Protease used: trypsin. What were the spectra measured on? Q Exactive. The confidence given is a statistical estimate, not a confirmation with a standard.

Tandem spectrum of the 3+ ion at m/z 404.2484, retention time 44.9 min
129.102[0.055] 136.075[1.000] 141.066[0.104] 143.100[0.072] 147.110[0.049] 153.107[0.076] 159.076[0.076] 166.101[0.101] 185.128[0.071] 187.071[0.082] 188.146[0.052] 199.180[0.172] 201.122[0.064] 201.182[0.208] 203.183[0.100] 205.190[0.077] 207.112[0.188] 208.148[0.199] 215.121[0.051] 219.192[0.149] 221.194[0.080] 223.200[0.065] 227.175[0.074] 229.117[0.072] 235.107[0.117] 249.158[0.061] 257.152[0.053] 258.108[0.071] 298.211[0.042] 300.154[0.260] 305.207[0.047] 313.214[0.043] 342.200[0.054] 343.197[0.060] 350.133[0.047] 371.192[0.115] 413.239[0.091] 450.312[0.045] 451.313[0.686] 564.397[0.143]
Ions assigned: {"451.313": "y1", "564.397": "y2", "187.071": "b2", "300.154": "b3", "413.239": "b4", "159.076": "a2", "185.128": "internal IA", "199.180": "internal LI-CO", "201.122": "internal DL-CO", "207.112": "internal AY-CO", "227.175": "internal LI", "229.117": "internal DL", "235.107": "internal AY", "298.211": "internal LIA", "342.200": "internal DLI", "136.075": "Imm-Y"}
Match: ADLIAYLK(+304.21)
Confidence: 98%
Other possibilities: none
Modifications: an iTRAQ 8-plex tag on K8
Precursor mass error: -3.5 ppm
Bonds covered: 5 of 7
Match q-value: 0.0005
Neutral mass: 1209.723 Da
Order taken from the database: A1-D2, A5-Y6